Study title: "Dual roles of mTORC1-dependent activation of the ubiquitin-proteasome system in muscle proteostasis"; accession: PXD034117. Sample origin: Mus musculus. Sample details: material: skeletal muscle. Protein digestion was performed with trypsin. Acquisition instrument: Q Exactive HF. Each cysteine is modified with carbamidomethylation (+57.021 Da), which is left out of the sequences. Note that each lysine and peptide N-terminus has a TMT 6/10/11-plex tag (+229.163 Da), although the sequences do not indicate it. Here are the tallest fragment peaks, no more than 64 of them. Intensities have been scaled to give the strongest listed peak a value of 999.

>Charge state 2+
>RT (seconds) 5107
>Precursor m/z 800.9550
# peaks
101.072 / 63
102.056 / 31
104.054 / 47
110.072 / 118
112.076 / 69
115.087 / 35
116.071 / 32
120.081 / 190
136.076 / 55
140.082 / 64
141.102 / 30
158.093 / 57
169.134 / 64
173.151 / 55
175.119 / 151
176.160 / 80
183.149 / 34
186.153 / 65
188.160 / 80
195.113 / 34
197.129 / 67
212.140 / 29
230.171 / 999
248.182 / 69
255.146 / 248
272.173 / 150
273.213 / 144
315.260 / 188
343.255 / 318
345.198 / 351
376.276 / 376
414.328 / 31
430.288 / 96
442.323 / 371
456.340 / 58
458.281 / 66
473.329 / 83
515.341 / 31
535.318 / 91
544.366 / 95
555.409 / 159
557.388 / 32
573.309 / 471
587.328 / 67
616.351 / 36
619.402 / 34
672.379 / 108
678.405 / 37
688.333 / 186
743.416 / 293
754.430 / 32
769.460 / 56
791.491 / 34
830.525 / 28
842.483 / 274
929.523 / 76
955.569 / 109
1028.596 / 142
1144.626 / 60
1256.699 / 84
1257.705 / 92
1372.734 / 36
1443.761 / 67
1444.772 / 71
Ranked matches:
* DLDVAVLVGSMPR, probability 99%
Modifications: only the fixed ones | Formula: C67[13C]4H122N17[15N]O21S | Mass error: +6.1 ppm | Matched intensity: 49% | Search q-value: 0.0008 | Protein's organism: Mus musculus | Precursor neutral mass: 1599.895 Da | Order not fixed by the main ion series: V8-M11
Peak identities:
intact tag 230.171
b3 573.309
b1 345.198
b5 743.416
b6 842.483
y2-17 255.146
y1 175.119
y2 272.173
y10 1028.596
b7 955.569
b4 672.379
a2 430.288
y12 isotope 1257.705
y12 1256.699
y9 929.523
b2 458.281
y1-17 158.093
immonium M 104.054